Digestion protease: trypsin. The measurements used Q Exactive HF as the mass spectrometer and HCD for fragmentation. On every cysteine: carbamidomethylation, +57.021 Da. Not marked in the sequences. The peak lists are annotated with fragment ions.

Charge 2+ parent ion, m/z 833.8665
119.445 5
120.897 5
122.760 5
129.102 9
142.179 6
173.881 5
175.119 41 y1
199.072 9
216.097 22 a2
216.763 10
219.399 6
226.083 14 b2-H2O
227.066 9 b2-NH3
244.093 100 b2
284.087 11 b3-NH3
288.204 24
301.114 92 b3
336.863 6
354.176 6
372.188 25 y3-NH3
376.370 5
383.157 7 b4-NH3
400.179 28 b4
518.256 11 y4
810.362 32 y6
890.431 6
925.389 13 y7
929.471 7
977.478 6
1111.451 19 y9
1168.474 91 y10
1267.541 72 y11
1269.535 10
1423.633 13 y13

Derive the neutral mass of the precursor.
M = (m/z − 1.00728) × 2 = 1665.718 Da.

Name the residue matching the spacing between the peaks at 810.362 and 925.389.
The gap amounts to 115.027; the matching residue is aspartate (D) at residue mass 115.027.

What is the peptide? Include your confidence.
NEGVVGGEDYEEVDR (prob. 99%)

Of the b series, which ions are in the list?
b2, b3 and b4.

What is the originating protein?
E3 ubiquitin-protein ligase ZNF598 (ZNF598, Q86UK7), residues 297 to 311.

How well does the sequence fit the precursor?
Expected m/z 833.8632; deviation +4.0 ppm.

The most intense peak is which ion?
m/z: 244.093 | Ion: b2 | Description: the first 2 residues (NE), charge 1+